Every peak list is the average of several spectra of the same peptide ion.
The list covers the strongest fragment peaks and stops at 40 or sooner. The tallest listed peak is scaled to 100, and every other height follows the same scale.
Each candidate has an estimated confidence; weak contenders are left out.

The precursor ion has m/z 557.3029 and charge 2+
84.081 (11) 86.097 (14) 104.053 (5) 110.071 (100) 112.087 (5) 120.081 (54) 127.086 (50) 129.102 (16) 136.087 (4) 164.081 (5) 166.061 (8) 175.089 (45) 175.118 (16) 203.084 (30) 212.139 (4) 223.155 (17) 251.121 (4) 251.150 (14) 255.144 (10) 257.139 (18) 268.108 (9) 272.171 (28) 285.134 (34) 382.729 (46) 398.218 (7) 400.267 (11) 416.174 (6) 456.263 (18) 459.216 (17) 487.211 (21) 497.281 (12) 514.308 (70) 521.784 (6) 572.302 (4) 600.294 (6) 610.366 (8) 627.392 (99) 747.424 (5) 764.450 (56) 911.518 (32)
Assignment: AMFHINKPR
Confidence: 0.99
Elemental formula: C50H80N16O11S
Calculated monoisotopic mass: 1112.5913 Da
Share of listed intensity explained: 89%
From protein: Fetuin-B (Fetub, Q9QXC1)
Residues: 122-130
Order not shown by the fragments: none
Peak labels: immonium K-NH3 at 84.081; immonium L/I at 86.097; immonium M at 104.053; immonium H at 110.071; immonium R-NH3 at 112.087; immonium F at 120.081; a2 at 175.089; y1 at 175.118; b2 at 203.084; int(HI-CO) at 223.155; int(HI) at 251.150; y2-NH3 at 255.144; int(FH-CO) at 257.139; y2 at 272.171; int(FH) at 285.134; y6++ at 382.729; int(FHI) at 398.218; y3 at 400.267; int(MFH) at 416.174; y7++ at 456.263; a4 at 459.216; b4 at 487.211; y4-NH3 at 497.281; y4 at 514.308; y8++ at 521.784; a5 at 572.302; b5 at 600.294; y5-NH3 at 610.366; y5 at 627.392; y6-NH3 at 747.424; y6 at 764.450; y7 at 911.518

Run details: Sample: Mus musculus. Fragmentation type: HCD.